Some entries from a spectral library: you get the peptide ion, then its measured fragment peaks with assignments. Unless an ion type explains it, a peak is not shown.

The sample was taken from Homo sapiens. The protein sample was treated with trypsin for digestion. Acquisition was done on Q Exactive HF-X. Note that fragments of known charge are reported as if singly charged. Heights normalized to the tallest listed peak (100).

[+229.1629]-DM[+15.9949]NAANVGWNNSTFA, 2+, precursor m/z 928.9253
120.08	43	Imm-F
159.09	52	Imm-W
230.17	100	intact tag
237.12	13	y2
317.20	6	a1
345.20	11	b1
542.28	7	b3-CH4SO
606.28	12	b3
613.32	13	b4-CH4SO
649.32	6	a4
677.31	27	b4
684.35	15	b5-CH4SO
748.35	28	b5
798.40	37	b6-CH4SO
862.40	48	b6
897.47	18	b7-CH4SO
954.49	20	b8-CH4SO
961.46	28	b7
1018.49	30	b8
How sure: almost certain

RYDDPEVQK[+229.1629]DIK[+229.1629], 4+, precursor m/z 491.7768
101.07	4	Imm-Q
102.06	11	Imm-E
112.09	3	Imm-R-NH3
136.08	3	Imm-Y
199.11	2	int. PE-CO
227.10	4	int. PE
230.17	45	intact tag
320.17	4	b2
376.28	36	y1
418.17	4	b3-NH3
435.20	20	b3
473.29	5	int. K[+229.1629]D
489.36	19	y2
532.22	5	b4-H2O
533.20	8	b4-NH3
536.35	3	y5-H2O²⁺
550.23	100	b4
601.35	9	int. QK[+229.1629]D
604.39	13	y3
647.28	15	b5
700.42	3	int. VQK[+229.1629]D
748.33	14	a6
776.32	33	b6
961.65	27	y4
1072.68	17	y5-NH3
1089.71	37	y5
1188.78	25	y6
1299.80	6	y7-H2O
How sure: almost certain